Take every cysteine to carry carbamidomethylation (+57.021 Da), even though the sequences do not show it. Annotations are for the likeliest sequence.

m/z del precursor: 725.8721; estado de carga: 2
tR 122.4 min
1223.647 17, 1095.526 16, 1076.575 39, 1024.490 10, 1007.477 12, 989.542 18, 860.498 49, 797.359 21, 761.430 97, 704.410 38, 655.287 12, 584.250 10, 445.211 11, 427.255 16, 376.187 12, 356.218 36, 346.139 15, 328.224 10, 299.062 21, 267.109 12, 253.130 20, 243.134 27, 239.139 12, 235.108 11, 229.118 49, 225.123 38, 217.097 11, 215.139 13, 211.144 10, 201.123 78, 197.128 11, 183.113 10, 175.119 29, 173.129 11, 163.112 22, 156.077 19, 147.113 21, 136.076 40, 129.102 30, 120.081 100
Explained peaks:
y1 +K: 147.113
y4 +NCY: 584.250
y5 +A: 655.287
y7 +AA: 797.359
y9 +NL: 1024.490
y10 +A: 1095.526
b2 +(+42.01)-SL: 243.134
b3 +I: 356.218
b4 +A: 427.255
y1-H2O: 129.102
b2-H2O: 225.123
a2: 215.139
a3: 328.224
imm(Y): 136.076
Candidates, best first:
1. (+42.01)-SLIANLAAANCYK (fairly high)
Modified residues: acetylation on the N-terminus | Elemental formula: C63H103N17O20S | Calculated monoisotopic mass: 1449.7286 Da | Bond coverage: 7 of 12 | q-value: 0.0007 | Species: Homo sapiens | Precursor neutral mass: 1449.730 Da

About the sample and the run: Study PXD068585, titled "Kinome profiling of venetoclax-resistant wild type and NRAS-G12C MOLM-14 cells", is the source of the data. The sample comes from Homo sapiens. Recorded for this sample: strain: MOLM-14; material: cells; genotype: NRAS G12C; extract: multiplexed kinase inhibitor bead enrichment. The proteins had been digested by trypsin. The fragmentation method was HCD, and the measurements were made on Q Exactive HF.